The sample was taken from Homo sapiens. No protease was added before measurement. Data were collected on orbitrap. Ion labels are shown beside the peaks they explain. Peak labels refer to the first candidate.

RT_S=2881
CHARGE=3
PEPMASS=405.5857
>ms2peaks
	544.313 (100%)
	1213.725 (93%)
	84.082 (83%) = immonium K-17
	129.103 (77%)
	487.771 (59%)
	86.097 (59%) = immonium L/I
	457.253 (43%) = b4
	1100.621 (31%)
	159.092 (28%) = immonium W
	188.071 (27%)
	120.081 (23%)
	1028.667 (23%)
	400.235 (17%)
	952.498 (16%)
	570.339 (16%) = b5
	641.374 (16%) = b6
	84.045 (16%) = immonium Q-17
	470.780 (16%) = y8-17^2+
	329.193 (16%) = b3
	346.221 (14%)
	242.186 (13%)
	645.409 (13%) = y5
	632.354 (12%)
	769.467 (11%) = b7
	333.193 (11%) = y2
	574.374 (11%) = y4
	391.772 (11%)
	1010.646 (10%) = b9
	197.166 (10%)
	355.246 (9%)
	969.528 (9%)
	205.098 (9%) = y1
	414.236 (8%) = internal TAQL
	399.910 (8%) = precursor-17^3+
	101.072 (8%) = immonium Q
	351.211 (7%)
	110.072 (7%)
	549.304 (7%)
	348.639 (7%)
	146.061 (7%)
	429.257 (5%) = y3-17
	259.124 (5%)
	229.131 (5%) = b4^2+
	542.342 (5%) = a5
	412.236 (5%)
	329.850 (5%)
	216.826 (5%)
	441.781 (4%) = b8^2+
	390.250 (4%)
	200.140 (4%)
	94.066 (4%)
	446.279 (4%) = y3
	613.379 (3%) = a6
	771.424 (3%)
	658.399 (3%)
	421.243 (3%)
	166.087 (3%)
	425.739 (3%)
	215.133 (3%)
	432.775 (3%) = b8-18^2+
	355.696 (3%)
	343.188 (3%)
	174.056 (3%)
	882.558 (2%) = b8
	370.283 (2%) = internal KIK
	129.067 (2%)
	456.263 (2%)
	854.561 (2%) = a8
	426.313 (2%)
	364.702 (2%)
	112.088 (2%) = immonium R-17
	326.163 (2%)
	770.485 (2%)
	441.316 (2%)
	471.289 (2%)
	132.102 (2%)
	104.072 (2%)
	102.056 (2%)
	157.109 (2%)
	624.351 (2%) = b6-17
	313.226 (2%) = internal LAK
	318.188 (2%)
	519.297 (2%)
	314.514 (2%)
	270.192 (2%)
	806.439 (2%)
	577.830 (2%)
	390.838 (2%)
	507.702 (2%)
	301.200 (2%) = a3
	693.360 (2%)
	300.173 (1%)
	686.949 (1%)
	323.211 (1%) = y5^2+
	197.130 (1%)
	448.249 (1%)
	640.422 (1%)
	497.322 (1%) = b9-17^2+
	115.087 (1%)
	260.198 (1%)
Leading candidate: RTAQLAKIKW (99%)
Formula: C56H95N17O13
Calculated mass: 1213.7295 Da
Precursor error: +4.7 ppm
Bond coverage: 7 of 9
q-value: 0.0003
Protein's organism: Homo sapiens
Neutral mass: 1213.735 Da